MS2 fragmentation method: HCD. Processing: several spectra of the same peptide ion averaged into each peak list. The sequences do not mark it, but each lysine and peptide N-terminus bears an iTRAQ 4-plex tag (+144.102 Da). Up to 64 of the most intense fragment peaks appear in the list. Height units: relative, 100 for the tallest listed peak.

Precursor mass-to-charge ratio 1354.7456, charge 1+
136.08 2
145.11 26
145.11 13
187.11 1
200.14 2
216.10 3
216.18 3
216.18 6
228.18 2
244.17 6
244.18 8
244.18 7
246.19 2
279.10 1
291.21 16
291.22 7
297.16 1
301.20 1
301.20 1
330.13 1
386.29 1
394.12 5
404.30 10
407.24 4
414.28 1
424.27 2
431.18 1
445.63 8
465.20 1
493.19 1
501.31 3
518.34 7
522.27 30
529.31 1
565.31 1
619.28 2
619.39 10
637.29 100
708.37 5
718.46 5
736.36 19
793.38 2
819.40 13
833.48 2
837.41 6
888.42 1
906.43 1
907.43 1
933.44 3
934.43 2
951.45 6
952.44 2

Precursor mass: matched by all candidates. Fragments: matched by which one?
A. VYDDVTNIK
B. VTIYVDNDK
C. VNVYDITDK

The peptide is VYDDVTNIK (A).

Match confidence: 0.99
Peak assignments:
291.21	y1
404.30	y2
518.34	y3
619.39	y4
718.46	y5
833.48	y6
244.18	b1
407.24	b2
522.27	b3
637.29	b4
736.36	b5
837.41	b6
951.45	b7
386.29	y2-H2O
619.28	b4-H2O
819.40	b6-H2O
933.44	b7-H2O
934.43	b7-NH3
216.18	a1
708.37	a5
216.10	int TN
279.10	int YD
330.13	int DDV
394.12	int YDD
431.18	int DDVT
493.19	int YDDV
136.08	imm. Y
145.11	intact tag